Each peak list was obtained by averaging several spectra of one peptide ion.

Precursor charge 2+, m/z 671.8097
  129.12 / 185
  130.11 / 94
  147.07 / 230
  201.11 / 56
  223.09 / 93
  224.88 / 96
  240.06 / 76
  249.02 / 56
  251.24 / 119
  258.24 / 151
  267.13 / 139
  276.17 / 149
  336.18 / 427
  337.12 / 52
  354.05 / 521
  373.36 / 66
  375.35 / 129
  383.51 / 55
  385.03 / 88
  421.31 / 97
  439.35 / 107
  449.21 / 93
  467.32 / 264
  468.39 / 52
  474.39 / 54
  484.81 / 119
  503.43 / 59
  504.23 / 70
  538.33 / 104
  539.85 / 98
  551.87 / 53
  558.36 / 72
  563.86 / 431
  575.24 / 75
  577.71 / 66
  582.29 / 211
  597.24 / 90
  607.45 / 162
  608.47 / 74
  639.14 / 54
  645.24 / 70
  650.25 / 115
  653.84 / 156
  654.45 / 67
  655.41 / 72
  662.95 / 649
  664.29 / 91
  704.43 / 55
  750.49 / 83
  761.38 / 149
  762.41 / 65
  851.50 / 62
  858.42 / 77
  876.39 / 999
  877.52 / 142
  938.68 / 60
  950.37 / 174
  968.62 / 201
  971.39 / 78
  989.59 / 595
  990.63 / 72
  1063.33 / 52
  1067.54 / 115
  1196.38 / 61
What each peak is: 147.07: y1 +K; 276.17: y2 +E; 375.35: y3 +V; 504.23: y4 +E; 575.24: y5 +A; 704.43: y6 +E; 761.38: y7 +G; 876.39: y8 +N(+0.98); 989.59: y9 +L; 563.86: y10²⁺ +H; 607.45: y11²⁺ +S; 354.05: b3 +ESH; 467.32: b4 +L; 582.29: b5 +N(+0.98); 639.14: b6 +G; 968.62: b9 +EAE; 484.81: b9²⁺; 1067.54: b10 +V; 129.12: y1-H2O; 258.24: y2-H2O; 558.36: y5-NH3; 858.42: y8-H2O; 971.39: y9-H2O; 336.18: b3-H2O; 449.21: b4-H2O; 750.49: b7-H2O; 950.37: b9-H2O; 439.35: a4; 662.95: p-H2O²⁺; 468.39: b4 isotope; 762.41: y7 isotope; 877.52: y8 isotope; 990.63: y9 isotope
Assignment: ESHLN(+0.98)GEAEVEK (99%)
Mods: deamidation on N5
Monoisotopic mass: 1341.6048 Da
Share of listed intensity explained: 74%
Protein: Cell division protein FtsA (ftsA, P0ABH0)
Organism: Escherichia coli
Residues whose order the peaks leave open: none

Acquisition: Origin (species): Escherichia coli. Dissociation method: HCD. MS2 resolution: low (0.5 m/z tolerance).